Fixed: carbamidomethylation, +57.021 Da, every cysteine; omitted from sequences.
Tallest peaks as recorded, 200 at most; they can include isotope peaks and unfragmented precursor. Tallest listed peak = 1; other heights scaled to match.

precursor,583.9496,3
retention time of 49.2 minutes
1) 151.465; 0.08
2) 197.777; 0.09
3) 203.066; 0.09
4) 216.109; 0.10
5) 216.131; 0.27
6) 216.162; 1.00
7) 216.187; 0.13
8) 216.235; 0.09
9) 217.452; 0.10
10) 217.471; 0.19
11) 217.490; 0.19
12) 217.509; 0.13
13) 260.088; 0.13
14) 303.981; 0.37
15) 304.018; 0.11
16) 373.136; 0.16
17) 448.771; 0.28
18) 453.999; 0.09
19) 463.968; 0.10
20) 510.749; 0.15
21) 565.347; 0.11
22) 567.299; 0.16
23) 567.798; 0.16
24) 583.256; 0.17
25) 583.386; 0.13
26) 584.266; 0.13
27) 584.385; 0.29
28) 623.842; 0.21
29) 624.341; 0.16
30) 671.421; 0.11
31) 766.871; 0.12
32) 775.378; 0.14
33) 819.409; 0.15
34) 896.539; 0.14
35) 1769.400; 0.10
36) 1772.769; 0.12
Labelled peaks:
  373.14 b4+
  510.75 y8++
  567.30 y9++
  567.80 y9++ M+1
  623.84 y10++
  624.34 y10++ M+1
  766.87 y13-NH3++
  775.38 y13++
Putative IDs:
1. (ac)-ASDGMILTNHDHQIR, good, 90%
Elemental formula: C72H116N24O25S; Calculated monoisotopic mass: 1748.8264 Da; Explained intensity: 20%; Backbone bonds with an ion: 5 of 14; Stretches of unproven order: A1-S2, D3-G4, T8-R15

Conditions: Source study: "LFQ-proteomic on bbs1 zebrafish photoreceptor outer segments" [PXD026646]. The sample was prepared from Danio rerio. Study of the role of Bbs1/BBSome in zebrafish photoreceptor outer segment protein composition. Outer segments were mechanically isolated and sucrose-gradient enriched from adult (5 month) zygotic bbs1 mutants and wild-type sibling controls (4 pooled samples each) and analysed by label-free quantitative proteomics. Recorded for this sample: material: photoreceptor outer segments (retina); genotype: wild type sibling; time: adult, 5 months; extract: sucrose gradient enriched outer segments. Protein digestion was performed with trypsin. Peptides were fragmented with HCD and the spectra were recorded on Q Exactive HF.